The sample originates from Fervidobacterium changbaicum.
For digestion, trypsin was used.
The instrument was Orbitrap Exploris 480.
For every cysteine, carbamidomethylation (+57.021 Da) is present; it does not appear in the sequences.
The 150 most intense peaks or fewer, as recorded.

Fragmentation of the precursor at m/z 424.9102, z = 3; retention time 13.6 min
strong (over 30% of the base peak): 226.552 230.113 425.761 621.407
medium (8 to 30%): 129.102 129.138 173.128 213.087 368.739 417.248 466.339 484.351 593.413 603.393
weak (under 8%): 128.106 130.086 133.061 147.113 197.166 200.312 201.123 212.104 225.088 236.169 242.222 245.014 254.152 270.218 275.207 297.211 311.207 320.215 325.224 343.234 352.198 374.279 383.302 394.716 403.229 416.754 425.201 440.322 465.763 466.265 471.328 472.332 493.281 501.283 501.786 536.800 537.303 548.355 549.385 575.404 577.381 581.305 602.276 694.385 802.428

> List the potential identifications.
SIAAKDTDPVKK
How sure: 99%

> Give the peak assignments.
147.113 -> y1, 275.207 -> y2, 374.279 -> y3, 471.328 -> y4, 236.169 -> y4^2, 802.428 -> y7, 465.763 -> y8^2, 501.283 -> y9^2, 536.800 -> y10^2, 201.123 -> b2, 129.102 -> y1-H2O, 130.086 -> y1-NH3, 254.152 -> b3-H2O, 173.128 -> a2, 466.265 -> y8^2+i, 472.332 -> y4+i, 501.786 -> y9^2+i, 537.303 -> y10^2+i

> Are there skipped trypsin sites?
Count: 2. Location: after K5 and K11.

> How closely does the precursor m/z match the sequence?
Since the calculated m/z is 424.9101, the error works out to +0.2 ppm.